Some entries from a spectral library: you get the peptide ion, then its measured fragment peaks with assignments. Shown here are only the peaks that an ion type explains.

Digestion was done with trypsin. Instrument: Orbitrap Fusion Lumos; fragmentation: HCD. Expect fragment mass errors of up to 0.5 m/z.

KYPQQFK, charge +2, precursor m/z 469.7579
- 274.2	5% [b_2-H2O]
- 275.2	7% [b_2-NH3]
- 292.3	8% [b_2]
- 294.2	3% [y_2]
- 324.3	10% [y_5^2]
- 404.3	7% [y_3-H2O]
- 405.3	8% [y_3-NH3]
- 422.3	10% [y_3]
- 423.3	2% [y_3 isotope]
- 517.3	4% [b_4]
- 532.4	2% [y_4-H2O]
- 533.4	6% [y_4-NH3]
- 534.3	3% [y_4-NH3 isotope]
- 550.4	6% [y_4]
- 629.4	4% [y_5-H2O]
- 630.4	4% [y_5-NH3]
- 647.4	100% [y_5]
- 648.4	44% [y_5 isotope]
- 792.5	4% [b_6]
- 810.5	26% [y_6]
- 811.5	14% [y_6 isotope]
Match probability: 0.99